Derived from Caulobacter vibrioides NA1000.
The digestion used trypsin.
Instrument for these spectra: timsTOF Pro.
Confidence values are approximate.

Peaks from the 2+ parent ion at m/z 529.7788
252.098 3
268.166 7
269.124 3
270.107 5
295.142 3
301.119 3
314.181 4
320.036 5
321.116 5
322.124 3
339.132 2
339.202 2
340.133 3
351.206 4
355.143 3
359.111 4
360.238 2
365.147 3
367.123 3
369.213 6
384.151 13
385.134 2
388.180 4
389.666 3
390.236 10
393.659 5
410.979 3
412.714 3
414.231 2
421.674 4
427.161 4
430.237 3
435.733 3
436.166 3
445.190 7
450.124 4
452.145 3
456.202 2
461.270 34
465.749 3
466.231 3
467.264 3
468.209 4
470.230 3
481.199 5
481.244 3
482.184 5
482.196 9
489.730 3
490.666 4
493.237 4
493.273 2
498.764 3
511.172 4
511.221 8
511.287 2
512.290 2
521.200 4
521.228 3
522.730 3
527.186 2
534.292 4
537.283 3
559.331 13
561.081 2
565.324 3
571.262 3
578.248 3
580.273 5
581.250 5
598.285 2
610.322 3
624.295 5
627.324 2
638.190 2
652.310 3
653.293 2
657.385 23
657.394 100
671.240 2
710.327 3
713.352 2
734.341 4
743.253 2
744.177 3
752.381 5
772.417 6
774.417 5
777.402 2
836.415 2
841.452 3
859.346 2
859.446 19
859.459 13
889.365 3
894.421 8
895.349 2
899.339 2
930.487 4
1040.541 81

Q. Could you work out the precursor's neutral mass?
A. In daltons, 1057.543, from (m/z − 1.00728) × 2.

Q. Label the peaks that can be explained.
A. 390.236 (y4) | 461.270 (y5 +A) | 657.394 (y7 +PV) | 772.417 (y8 +D) | 859.446 (y9 +S) | 430.237 (y9 2+) | 930.487 (y10 +A) | 465.749 (y10 2+) | 598.285 (b6) | 841.452 (y9-H2O) | 269.124 (b3-H2O) | 270.107 (b3-NH3) | 384.151 (b4-H2O) | 385.134 (b4-NH3) | 481.199 (b5-H2O) | 482.184 (b5-NH3) | 580.273 (b6-H2O) | 581.250 (b6-NH3) | 894.421 (b10-H2O) | 268.166 (PVA internal) | 369.213 (PVAT internal) | 511.287 (PVATAA internal)

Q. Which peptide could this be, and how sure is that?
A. QASDPVATAAK, 0.99